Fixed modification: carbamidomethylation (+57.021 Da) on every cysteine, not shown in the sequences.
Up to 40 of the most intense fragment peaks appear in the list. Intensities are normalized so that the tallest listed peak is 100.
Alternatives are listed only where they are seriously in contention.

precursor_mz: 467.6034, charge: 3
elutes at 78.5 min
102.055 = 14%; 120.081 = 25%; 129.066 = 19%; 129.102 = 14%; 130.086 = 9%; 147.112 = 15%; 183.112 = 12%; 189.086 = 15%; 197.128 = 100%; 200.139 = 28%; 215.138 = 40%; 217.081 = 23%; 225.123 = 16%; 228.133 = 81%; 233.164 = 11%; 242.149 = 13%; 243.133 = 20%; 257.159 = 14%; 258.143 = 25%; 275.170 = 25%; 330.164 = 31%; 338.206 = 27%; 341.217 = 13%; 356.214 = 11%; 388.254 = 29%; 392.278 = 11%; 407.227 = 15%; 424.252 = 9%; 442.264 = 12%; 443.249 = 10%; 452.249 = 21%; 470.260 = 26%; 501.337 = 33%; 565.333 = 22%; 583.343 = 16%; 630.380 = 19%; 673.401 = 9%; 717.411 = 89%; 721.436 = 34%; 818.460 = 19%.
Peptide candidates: {"EILNLTSELLQK": "confident"}
Chemical formula: C62H109N15O21
Theoretical neutral mass: 1399.7922 Da
Mass error: -2.8 ppm
Intensity explained: 75%
Bonds covered: 10 of 11
Source protein: Actin-histidine N-methyltransferase (SETD3, Q86TU7)
Order taken from the database: E1-I2
Identified fragments: 147.112 y1, 275.170 y2, 388.254 y3, 501.337 y4, 630.380 y5, 717.411 y6, 818.460 y7, 243.133 b2, 356.214 b3, 470.260 b4, 583.343 b5, 129.102 y1-H2O, 130.086 y1-NH3, 257.159 y2-H2O, 258.143 y2-NH3, 225.123 b2-H2O, 338.206 b3-H2O, 452.249 b4-H2O, 565.333 b5-H2O, 102.055 a1, 215.138 a2, 442.264 a4, 189.086 internal TS, 200.139 internal LN-CO, 217.081 internal SE, 228.133 internal LN, 242.149 internal LQ, 330.164 internal SEL, 341.217 internal ILN, 443.249 internal SELL

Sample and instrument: Derived from Homo sapiens. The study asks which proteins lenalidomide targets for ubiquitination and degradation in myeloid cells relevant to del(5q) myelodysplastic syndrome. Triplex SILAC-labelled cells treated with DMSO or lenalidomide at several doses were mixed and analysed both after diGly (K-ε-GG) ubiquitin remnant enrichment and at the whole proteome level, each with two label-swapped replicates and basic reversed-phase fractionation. Conditions of this sample: extract: whole proteome; method: triplex SILAC (light/medium/heavy), basic reversed-phase fractionation, Q Exactive; silac mix: light lenalidomide 1 uM, medium lenalidomide 10 uM, heavy DMSO; fraction: 14. Digestion of the proteins employed trypsin. Fragmentation used: HCD.